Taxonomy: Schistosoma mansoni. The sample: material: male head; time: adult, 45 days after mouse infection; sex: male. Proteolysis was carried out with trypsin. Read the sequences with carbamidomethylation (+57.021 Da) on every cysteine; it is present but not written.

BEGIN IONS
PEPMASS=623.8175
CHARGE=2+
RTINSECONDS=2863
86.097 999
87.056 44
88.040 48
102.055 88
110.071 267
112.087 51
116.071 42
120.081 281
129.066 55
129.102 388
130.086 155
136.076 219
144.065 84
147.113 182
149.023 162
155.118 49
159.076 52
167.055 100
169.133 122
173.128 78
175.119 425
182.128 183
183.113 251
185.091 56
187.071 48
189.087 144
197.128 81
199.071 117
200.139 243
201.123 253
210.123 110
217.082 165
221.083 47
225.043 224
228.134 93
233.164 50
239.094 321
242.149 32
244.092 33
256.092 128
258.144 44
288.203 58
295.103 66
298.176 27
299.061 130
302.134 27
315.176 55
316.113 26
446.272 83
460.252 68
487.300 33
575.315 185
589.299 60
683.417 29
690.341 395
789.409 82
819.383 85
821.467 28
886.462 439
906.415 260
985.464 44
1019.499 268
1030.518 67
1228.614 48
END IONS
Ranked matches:
- QVLSEDEGTLR (prob. 99%)
Calculated monoisotopic mass: 1245.6201 Da
Error: +0.3 ppm
From protein: Rhomboid-like protein (A0A3Q0KD37)
Protein positions: 72-82
Organism: Schistosoma mansoni
Observed mass: 1245.620 Da
Labelled peaks:
* 175.119 = y1
* 288.203 = y2
* 446.272 = y4
* 575.315 = y5
* 690.341 = y6
* 819.383 = y7
* 906.415 = y8
* 1019.499 = y9
* 228.134 = b2
* 210.123 = b2-H2O
* 200.139 = a2
* 86.097 = imm(L/I)
* 88.040 = imm(D)
* 102.055 = imm(E)
* 112.087 = imm(R-NH3)
Likely co-fragmented peptide: DTGSPVTEAVDR/2 at m/z 623.80, with b2 217.082, y4 460.252, y7 789.409, y8 886.462, y10 1030.518